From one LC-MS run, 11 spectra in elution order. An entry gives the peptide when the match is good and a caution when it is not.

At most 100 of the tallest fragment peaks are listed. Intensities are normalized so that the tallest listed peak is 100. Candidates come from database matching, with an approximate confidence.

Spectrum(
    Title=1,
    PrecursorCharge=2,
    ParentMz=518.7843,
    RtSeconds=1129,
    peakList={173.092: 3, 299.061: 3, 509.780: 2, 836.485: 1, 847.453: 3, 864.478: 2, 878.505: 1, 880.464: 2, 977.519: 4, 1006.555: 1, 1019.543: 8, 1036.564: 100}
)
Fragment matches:
* 173.092 = y2 +PG
* 880.464 = y10
* 864.478 = b9
* 847.453 = b9-NH3
* 836.485 = a9
* 509.780 = parent-H2O++
* 1036.564 = parent
Best candidate: RPRGPGVGSPG
Certainty: 0.60
Not ruled out: another sequence or form - 0.40

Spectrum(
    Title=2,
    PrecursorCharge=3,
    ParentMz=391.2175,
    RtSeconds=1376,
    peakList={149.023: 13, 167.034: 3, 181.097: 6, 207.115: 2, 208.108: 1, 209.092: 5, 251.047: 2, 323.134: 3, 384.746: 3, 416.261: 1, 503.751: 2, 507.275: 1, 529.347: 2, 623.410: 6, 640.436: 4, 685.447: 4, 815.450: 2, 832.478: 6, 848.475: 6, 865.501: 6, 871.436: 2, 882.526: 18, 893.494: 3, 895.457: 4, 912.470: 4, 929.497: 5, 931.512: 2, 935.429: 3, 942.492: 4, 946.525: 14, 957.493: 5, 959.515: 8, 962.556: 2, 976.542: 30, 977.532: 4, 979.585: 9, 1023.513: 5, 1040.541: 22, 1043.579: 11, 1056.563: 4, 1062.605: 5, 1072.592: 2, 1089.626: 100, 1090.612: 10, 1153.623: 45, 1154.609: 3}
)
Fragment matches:
* 416.261 = y3 +RQL
* 529.347 = y4 +L
* 685.447 = y5 +R
* 832.478 = y6 +M[+15.9949]
* 946.525 = y7 +N
* 1043.579 = y8 +P
* 1040.541 = b8
* 815.450 = y6-NH3
* 882.526 = y7-CH4SO
* 929.497 = y7-NH3
* 979.585 = y8-CH4SO
* 208.108 = b2-H2O
* 209.092 = b2-NH3
* 323.134 = b3-NH3
* 895.457 = b7-NH3
* 976.542 = b8-CH4SO
* 1023.513 = b8-NH3
Best candidate: QPNM[+15.9949]RLRQL
Certainty: 0.99
Not ruled out: none found
Modified residues: oxidation on M4
Chemical formula: C48H86N18O14S
Cleavages seen: 7 of 8
Protein: Amidophosphoribosyltransferase (PPAT, Q06203)
Residues whose order the peaks leave open: R7-Q8

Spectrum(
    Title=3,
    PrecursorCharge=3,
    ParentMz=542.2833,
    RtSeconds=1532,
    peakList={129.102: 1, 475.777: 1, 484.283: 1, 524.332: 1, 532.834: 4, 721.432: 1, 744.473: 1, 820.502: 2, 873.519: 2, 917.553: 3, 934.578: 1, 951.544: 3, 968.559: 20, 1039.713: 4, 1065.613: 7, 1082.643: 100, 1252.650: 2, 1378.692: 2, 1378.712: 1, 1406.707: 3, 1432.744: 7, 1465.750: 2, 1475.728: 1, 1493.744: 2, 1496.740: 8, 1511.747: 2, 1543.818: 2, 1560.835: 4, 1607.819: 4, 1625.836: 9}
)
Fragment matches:
* 744.473 = y6
* 873.519 = y7 +E
* 1252.650 = y10 +SYE
* 1496.740 = y12 +PM[+15.9949]
* 1406.707 = b11
* 1493.744 = b12 +S
* 1432.744 = y12-CH4SO
* 1475.728 = b12-H2O
* 1378.712 = a11
* 1465.750 = a12
Best candidate: KPM[+15.9949]SYEEKRQLSL
Certainty: 0.90
Not ruled out: none found
Modified residues: oxidation on M3
Chemical formula: C70H117N19O23S
Cleavages seen: 6 of 12
Protein: Bromodomain-containing protein 4 (BRD4, O60885)
Residues whose order the peaks leave open: P2-M3, S4-E6, K8-L11

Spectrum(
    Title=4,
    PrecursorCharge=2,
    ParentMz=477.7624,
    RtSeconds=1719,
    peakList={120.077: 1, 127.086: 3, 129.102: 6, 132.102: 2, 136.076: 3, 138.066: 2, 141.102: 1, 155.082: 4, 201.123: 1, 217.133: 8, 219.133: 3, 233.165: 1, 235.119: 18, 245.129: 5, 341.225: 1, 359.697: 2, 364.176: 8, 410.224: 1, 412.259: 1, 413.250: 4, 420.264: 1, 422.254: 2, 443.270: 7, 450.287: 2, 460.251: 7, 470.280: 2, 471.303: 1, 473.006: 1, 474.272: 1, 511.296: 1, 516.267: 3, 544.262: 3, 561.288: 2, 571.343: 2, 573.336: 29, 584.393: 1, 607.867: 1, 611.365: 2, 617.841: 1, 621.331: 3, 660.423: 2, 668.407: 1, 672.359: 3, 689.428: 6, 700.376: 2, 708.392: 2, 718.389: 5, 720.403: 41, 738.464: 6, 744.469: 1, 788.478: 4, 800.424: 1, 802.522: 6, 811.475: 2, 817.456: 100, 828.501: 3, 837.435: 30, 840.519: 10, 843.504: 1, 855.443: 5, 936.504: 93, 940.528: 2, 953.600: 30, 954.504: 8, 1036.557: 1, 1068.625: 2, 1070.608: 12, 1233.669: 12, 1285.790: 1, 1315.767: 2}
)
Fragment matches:
* 460.251 = y4
* 573.336 = y5 +L
* 720.403 = y6 +F
* 817.456 = y7 +P
* 235.119 = b2 +HP
* 708.392 = b6
* 837.435 = b7 +E
* 800.424 = y7-NH3
* 364.176 = b3-H2O
* 217.133 = int PF-CO
* 245.129 = int PF
* 700.376 = int PFLGRE
Best candidate: HPFLGREV
Certainty: 0.99
Not ruled out: none found
Modified residues: none
Chemical formula: C44H67N13O11
Cleavages seen: 6 of 7
Protein: Serine protease HTRA2, mitochondrial (HTRA2, O43464)
Residues whose order the peaks leave open: G5-R6

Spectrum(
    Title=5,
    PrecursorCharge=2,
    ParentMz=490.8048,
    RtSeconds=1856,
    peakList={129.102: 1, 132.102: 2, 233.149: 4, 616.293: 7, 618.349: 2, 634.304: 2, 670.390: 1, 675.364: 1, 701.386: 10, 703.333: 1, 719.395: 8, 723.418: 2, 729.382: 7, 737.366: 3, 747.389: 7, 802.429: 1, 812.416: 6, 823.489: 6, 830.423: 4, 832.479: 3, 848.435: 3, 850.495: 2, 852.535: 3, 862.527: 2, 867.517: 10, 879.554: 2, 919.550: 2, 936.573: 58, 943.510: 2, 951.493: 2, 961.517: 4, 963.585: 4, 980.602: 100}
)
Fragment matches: nothing assigned
Best candidate: no peptide assigned

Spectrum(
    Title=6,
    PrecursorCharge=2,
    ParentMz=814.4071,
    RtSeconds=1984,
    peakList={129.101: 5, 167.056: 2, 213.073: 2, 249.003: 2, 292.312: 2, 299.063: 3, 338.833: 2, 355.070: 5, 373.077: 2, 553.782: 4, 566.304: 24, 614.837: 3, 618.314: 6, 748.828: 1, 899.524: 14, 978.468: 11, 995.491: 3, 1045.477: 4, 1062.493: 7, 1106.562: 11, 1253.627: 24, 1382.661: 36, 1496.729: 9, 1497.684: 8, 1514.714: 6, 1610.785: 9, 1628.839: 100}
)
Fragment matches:
* 1062.493 = y9
* 566.304 = b6
* 978.468 = b10
* 1106.562 = b11 +K
* 553.782 = b11++
* 1253.627 = b12 +F
* 1382.661 = b13 +E
* 1496.729 = b14 +N
* 1045.477 = y9-NH3
* 618.314 = b12-H2O++
Best candidate: SPRGPAPGEEKFENL
Certainty: 0.90
Not ruled out: none found
Modified residues: none
Chemical formula: C71H110N20O24
Cleavages seen: 6 of 14
Protein: Zinc finger protein 263 (ZNF263, O14978)
Residues whose order the peaks leave open: S1-A6, P7-E10

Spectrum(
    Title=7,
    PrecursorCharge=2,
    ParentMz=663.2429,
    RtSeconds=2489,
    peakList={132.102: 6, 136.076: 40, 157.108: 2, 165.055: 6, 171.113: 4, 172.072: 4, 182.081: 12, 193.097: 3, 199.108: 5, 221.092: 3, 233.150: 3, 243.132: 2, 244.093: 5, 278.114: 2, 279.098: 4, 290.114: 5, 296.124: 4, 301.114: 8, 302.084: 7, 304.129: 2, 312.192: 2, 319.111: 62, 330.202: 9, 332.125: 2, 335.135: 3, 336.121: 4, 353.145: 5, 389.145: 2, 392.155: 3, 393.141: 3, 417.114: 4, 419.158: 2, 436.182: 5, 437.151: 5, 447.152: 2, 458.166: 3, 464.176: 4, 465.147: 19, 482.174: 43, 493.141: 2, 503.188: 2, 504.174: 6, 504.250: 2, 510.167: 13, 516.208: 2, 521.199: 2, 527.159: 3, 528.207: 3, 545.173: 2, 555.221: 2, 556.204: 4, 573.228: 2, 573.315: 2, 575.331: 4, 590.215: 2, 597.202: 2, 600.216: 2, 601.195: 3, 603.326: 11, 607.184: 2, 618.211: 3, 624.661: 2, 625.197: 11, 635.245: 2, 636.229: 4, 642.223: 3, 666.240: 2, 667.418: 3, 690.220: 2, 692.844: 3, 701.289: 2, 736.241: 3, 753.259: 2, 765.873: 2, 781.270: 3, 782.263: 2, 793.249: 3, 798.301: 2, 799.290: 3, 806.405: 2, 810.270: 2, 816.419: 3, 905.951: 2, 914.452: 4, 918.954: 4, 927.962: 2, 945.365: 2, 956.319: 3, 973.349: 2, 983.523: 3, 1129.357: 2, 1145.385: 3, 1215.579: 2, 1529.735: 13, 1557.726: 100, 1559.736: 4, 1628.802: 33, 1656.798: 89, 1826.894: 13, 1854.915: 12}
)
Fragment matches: nothing assigned
Best candidate: unknown

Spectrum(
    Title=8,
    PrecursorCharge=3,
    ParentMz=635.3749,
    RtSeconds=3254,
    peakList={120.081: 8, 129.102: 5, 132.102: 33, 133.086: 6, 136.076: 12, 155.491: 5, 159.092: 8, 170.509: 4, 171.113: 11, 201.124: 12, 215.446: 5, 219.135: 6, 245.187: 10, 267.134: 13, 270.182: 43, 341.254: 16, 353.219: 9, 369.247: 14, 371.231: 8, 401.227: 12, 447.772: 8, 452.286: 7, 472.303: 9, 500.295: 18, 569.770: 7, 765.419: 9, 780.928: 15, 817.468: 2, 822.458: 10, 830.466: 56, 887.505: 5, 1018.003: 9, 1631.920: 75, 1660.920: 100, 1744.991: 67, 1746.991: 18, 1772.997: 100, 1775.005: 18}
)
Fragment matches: nothing assigned
Best candidate: no peptide assigned

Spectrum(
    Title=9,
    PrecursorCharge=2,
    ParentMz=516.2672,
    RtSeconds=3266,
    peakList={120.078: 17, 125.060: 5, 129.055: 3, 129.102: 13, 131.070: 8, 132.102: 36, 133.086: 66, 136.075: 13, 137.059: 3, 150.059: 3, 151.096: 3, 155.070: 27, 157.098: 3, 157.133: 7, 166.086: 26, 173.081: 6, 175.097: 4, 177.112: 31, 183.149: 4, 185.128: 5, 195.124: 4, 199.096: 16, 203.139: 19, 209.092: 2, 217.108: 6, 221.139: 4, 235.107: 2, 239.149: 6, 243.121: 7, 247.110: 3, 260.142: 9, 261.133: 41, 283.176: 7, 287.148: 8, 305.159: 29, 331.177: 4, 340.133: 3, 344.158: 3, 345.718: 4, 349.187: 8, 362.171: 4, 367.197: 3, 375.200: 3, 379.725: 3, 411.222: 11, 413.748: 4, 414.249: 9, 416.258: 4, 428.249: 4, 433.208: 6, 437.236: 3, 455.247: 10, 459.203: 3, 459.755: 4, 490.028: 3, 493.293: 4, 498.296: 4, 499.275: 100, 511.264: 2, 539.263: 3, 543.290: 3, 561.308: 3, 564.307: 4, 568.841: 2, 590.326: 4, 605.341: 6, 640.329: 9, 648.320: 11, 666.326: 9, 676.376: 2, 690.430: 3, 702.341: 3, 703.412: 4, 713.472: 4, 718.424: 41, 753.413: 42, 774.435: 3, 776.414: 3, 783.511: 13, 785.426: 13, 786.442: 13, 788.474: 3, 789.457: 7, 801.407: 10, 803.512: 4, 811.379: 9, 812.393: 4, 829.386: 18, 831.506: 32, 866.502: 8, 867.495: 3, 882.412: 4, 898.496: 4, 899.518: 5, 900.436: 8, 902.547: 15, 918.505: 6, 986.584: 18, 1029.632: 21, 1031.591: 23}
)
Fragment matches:
* 132.102 = y1 +I
* 203.139 = y2 +A
* 564.307 = y5 +PTY
* 209.092 = b2 +[-17.0265]-QP
* 340.133 = b3 +M
* 666.326 = b6 +KPT
* 829.386 = b7 +Y
* 900.436 = b8 +A
* 185.128 = y2-H2O
* 648.320 = b6-H2O
* 811.379 = b7-H2O
* 882.412 = b8-H2O
* 136.075 = imm Y
Best candidate: [-17.0265]-QPMKPTYAI
Certainty: 0.85
Not ruled out: another sequence or form - 0.15
Modified residues: cyclisation to pyroglutamate on the N-terminus
Chemical formula: C48H74N10O13S
Cleavages seen: 6 of 8
Protein: Enhancer of polycomb homolog 1 (EPC1, Q9H2F5)
Residues whose order the peaks leave open: Q1-P2, P5-T6

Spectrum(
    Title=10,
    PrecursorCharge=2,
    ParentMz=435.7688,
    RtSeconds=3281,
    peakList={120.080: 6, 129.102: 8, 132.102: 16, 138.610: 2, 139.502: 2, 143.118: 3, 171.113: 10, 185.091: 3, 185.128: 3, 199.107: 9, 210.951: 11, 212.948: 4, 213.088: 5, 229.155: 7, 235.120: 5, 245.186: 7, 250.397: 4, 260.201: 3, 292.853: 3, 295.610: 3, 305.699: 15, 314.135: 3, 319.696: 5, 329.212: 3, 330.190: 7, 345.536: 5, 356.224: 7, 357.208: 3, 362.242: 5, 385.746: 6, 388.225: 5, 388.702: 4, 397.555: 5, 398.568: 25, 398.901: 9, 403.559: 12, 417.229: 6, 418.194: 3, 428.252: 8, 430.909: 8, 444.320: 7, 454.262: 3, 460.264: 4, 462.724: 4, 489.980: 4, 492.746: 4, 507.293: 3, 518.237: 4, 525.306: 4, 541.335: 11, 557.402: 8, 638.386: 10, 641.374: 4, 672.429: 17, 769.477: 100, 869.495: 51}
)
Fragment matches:
* 132.102 = y1 +L
* 245.186 = y2 +L
* 444.320 = y4 +KA
* 557.402 = y5 +L
* 672.429 = y6 +D
* 769.477 = y7 +P
* 199.107 = b2 +TP
* 314.135 = b3 +D
* 171.113 = a2
* 428.252 = int DLKA
* 525.306 = int PDLKA
* 638.386 = int PDLKAL
Best candidate: TPDLKALL
Certainty: 0.95
Not ruled out: none found
Modified residues: none
Chemical formula: C40H71N9O12
Cleavages seen: 6 of 7
Protein: 5'-3' exonuclease PLD3 (PLD3, Q8IV08)
Residues whose order the peaks leave open: K5-A6

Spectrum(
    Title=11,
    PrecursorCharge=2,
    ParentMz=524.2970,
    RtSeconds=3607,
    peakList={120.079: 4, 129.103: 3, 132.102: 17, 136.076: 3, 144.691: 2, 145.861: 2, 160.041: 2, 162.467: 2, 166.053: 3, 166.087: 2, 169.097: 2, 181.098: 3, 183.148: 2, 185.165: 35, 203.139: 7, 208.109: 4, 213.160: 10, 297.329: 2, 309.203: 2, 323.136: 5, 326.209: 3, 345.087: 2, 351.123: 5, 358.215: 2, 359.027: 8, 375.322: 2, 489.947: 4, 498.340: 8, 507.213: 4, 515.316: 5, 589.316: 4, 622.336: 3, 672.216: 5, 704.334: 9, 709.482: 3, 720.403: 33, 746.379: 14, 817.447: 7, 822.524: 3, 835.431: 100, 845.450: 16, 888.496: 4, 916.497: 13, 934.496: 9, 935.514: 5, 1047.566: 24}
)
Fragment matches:
* 132.102 = y1 +L
* 203.139 = y2 +A
* 720.403 = y6
* 835.431 = y7 +D
* 934.496 = y8 +V
* 213.160 = b2 +LV
* 746.379 = b6
* 845.450 = b7 +V
* 916.497 = b8 +A
* 185.165 = a2
* 888.496 = a8
* 120.079 = imm F
Best candidate: LVDFRDVAL
Certainty: 0.95
Not ruled out: none found
Modified residues: none
Chemical formula: C48H78N12O14
Cleavages seen: 6 of 8
Protein: Lysophospholipid acyltransferase LPCAT4 (LPCAT4, Q643R3)
Residues whose order the peaks leave open: F4-D6

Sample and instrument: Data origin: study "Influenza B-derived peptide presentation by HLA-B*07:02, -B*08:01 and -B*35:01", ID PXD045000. The specimen is from Homo sapiens. The study identifies influenza B virus peptides presented by HLA-B*07:02, -B*08:01 and -B*35:01, using C1R B-lymphoblastoid cells transfected with each allele, infected with influenza B or left uninfected, and profiling HLA class I immunopeptidomes. This deposit holds the uninfected C1R.B*07:02 and C1R.B*35:01 samples, each split into 9 peptide fraction pools. The sample: strain: C1R.B*07:02; material: B-lymphoblastoid cells; genotype: transfected with HLA-B*07:02; treatment: uninfected; extract: HLA class I peptides immunopurified with W6/32 antibody; fraction: pool 5. No protease digestion was performed before the peptides were measured. Note that the instrument was Q Exactive.